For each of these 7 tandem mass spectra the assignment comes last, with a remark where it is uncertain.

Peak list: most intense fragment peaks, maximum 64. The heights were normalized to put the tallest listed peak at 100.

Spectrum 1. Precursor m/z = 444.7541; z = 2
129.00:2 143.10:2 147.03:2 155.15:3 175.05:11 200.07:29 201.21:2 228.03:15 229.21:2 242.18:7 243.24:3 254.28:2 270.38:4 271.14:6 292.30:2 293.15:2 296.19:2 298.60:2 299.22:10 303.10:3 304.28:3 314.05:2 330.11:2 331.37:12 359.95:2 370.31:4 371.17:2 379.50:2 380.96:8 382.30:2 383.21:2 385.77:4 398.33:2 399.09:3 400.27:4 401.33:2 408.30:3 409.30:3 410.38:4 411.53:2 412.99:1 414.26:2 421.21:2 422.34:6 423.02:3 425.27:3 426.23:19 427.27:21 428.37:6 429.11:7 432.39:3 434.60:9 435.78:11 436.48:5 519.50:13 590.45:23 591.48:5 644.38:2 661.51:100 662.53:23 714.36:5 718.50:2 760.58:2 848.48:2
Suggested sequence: (cam)-AVAASKER
Estimated confidence: 85%
Competing matches: none found
Mass error: +12.6 ppm
What each peak is:
* 175.05 = y1
* 304.28 = y2
* 432.39 = y3
* 519.50 = y4
* 590.45 = y5
* 661.51 = y6
* 331.37 = y6^2
* 380.96 = y7^2
* 228.03 = b2
* 299.22 = b3
* 370.31 = b4
* 714.36 = b7
* 200.07 = a2
* 271.14 = a3
* 435.78 = parent-H2O^2
* 591.48 = y5 isotope
* 662.53 = y6 isotope

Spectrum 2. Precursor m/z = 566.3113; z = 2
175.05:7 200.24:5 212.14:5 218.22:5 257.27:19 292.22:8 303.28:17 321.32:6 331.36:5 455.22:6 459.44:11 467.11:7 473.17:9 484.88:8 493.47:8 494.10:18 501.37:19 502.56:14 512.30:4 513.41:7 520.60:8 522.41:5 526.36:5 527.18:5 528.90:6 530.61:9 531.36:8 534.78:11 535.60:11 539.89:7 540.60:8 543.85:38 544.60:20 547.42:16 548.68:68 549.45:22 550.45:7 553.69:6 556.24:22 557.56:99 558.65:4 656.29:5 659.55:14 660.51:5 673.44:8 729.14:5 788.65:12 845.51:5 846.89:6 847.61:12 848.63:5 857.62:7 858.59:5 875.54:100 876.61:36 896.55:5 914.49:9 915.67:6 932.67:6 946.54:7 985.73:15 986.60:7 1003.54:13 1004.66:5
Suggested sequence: (cam)-AQSEAEKLAK
Estimated confidence: 60%
Competing matches: none found
What each peak is:
* 218.22 = y2
* 331.36 = y3
* 459.44 = y4
* 659.55 = y6
* 788.65 = y7
* 875.54 = y8
* 1003.54 = y9
* 257.27 = b2
* 473.17 = b4
* 673.44 = b6
* 914.49 = b8
* 200.24 = y2-H2O
* 857.62 = y8-H2O
* 455.22 = b4-H2O
* 526.36 = b5-H2O
* 656.29 = b6-NH3
* 896.55 = b8-H2O
* 493.47 = b9^2 or y9-H2O^2
* 985.73 = b9 or y9-H2O
* 557.56 = parent-H2O^2
* 660.51 = y6 isotope
* 876.61 = y8 isotope
* 915.67 = b8 isotope
* 1004.66 = y9 isotope

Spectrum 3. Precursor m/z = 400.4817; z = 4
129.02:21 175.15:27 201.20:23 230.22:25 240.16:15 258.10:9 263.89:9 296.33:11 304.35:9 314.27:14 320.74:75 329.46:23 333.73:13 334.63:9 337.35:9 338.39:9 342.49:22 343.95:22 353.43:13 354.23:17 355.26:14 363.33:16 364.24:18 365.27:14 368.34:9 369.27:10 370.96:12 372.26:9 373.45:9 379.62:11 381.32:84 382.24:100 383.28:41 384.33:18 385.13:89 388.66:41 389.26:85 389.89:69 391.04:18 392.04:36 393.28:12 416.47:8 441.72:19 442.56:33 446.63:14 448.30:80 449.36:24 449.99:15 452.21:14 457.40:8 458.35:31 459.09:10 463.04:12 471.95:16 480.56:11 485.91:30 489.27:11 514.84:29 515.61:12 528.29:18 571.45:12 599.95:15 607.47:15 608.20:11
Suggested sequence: unassigned

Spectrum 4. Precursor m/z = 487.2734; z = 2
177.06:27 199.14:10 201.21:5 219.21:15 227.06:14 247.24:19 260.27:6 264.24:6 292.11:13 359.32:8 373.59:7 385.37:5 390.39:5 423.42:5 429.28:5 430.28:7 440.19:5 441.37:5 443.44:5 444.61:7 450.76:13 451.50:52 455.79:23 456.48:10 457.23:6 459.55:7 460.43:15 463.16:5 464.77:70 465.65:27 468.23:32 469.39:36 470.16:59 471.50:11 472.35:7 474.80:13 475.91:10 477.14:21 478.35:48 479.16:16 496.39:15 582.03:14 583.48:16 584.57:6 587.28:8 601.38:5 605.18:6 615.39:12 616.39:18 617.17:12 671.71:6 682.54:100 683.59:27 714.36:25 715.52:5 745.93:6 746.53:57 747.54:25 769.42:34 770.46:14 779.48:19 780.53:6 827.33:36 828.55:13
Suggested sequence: (cam)-FSWHVIK
Estimated confidence: 85%
Competing matches: none found
Mass error: +14.5 ppm
Protein match: Glutathione reductase, mitochondrial (Gsr, P47791)
Species: Mus musculus
What each peak is:
* 260.27 = y2
* 359.32 = y3
* 496.39 = y4
* 682.54 = y5
* 769.42 = y6
* 385.37 = y6^2
* 292.11 = b2
* 615.39 = b4
* 714.36 = b5
* 827.33 = b6
* 177.06 = a1
* 264.24 = a2
* 683.59 = y5 isotope
* 715.52 = b5 isotope
* 770.46 = y6 isotope

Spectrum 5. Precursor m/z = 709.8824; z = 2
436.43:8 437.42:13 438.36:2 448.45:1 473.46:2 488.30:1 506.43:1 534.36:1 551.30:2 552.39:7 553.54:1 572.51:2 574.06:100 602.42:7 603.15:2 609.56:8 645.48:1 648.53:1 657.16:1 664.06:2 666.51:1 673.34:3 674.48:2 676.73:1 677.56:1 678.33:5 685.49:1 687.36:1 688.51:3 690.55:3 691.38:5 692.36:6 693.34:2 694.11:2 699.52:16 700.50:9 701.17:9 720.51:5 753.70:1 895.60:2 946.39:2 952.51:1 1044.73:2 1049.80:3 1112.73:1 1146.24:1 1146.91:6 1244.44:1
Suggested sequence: (cam)-GSAPPGPVPEGQIR
Estimated confidence: 70%
Competing matches: none found
What each peak is:
* 602.42 = y5
* 699.52 = y6
* 895.60 = y8
* 1049.80 = y10
* 574.06 = y11^2
* 609.56 = y12^2
* 720.51 = b8
* 701.17 = parent-H2O^2
* 700.50 = y6 isotope

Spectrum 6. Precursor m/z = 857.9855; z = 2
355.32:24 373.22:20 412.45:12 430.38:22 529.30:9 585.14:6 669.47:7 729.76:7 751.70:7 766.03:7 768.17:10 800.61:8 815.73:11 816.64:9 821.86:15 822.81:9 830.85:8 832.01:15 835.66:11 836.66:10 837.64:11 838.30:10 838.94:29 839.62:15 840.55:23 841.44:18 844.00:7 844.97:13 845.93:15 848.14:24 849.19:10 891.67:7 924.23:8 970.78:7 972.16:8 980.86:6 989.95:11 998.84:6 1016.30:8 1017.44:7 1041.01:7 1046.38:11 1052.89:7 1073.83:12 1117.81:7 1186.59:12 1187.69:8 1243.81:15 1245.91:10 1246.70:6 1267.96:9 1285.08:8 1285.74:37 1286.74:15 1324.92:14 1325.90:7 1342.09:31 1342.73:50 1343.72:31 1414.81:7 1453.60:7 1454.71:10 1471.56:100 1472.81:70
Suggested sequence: GLTVVQAFQELVE(cam)PK
Estimated confidence: 30%
Competing matches: GLTVVQAFQE(cam)LVEPK (20%)
What each peak is (best match):
* 430.38 = y3
* 529.30 = y4
* 1046.38 = y8
* 1117.81 = y9
* 1245.91 = y10
* 669.47 = b7
* 1073.83 = b10
* 1186.59 = b11
* 1285.74 = b12
* 1471.56 = b13
* 1453.60 = b13-H2O
* 1454.71 = b13-NH3
* 1187.69 = b11 isotope
* 1286.74 = b12 isotope

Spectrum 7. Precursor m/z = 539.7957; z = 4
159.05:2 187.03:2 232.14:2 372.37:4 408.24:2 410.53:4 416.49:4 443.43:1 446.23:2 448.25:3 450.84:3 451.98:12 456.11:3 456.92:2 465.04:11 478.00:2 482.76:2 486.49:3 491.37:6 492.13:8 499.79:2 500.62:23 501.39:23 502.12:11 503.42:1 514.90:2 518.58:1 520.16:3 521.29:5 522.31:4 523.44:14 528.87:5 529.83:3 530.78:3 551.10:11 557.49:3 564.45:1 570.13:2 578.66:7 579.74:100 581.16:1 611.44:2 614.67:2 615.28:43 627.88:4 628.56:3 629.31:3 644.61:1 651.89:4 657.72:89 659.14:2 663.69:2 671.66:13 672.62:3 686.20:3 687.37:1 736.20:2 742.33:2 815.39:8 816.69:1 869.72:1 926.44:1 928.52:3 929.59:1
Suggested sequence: SVGKANEELAGVVAEVQKN(deam)GR
Estimated confidence: 90%
Competing matches: SVGKANEELAGVVAEVQ(deam)KNGR (5%)
Mass error: +14.1 ppm
Protein match: Arginase-1 (Arg1, Q61176)
Species: Mus musculus
What each peak is (best match):
* 232.14 = y2
* 451.98 = y8^2
* 501.39 = y9^2
* 551.10 = y10^2
* 579.74 = y11^2
* 615.28 = y12^2
* 671.66 = y13^2
* 657.72 = y19^3
* 372.37 = b4
* 557.49 = b6
* 815.39 = b8
* 408.24 = b8^2
* 928.52 = b9
* 465.04 = b9^2
* 500.62 = b10^2
* 528.87 = b11^2
* 627.88 = b13^2
* 929.59 = b9 isotope

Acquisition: This sample is of Mus musculus origin. Enzymatic digestion was performed using trypsin. Measured on LTQ Orbitrap. Low-resolution MS/MS; allow 0.5 m/z on fragment masses.